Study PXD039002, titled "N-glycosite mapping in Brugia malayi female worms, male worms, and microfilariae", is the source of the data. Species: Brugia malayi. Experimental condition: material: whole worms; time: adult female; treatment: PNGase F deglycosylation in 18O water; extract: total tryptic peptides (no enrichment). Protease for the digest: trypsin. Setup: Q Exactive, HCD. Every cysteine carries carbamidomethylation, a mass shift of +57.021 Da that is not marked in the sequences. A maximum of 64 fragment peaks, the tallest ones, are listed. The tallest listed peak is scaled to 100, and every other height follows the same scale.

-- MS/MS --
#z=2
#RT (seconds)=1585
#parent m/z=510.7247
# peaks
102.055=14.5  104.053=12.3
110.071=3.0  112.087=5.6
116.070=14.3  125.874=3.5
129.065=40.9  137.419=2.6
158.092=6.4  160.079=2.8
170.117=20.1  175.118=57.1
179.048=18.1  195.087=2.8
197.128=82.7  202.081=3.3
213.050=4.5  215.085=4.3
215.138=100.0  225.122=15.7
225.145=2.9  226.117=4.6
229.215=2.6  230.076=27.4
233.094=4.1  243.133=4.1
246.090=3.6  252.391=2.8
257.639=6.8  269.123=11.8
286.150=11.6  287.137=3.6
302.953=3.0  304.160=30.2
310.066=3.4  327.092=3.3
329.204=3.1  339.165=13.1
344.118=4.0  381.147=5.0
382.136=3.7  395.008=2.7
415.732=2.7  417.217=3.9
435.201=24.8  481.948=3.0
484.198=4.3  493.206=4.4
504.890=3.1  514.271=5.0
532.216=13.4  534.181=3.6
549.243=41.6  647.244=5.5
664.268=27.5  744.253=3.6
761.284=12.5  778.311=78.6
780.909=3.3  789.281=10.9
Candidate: EINDNMER [near certain, 99%]
Mods: none; Precursor mass error: +0.6 ppm; Share of listed intensity explained: 63%; Bonds covered: 6 of 7; Neutral mass: 1019.435 Da
Fragment matches: 175.118 y1 | 304.160 y2 | 435.201 y3 | 549.243 y4 | 664.268 y5 | 778.311 y6 | 243.133 b2 | 158.092 y1-NH3 | 286.150 y2-H2O | 287.137 y2-NH3 | 532.216 y4-NH3 | 647.244 y5-NH3 | 761.284 y6-NH3 | 381.147 y6-NH3^2 | 225.122 b2-H2O | 339.165 b3-H2O | 102.055 a1 | 215.138 a2 | 202.081 int ND-CO | 230.076 int ND | 246.090 int NM | 344.118 int NDN | 104.053 imm(M) | 112.087 imm(R-NH3)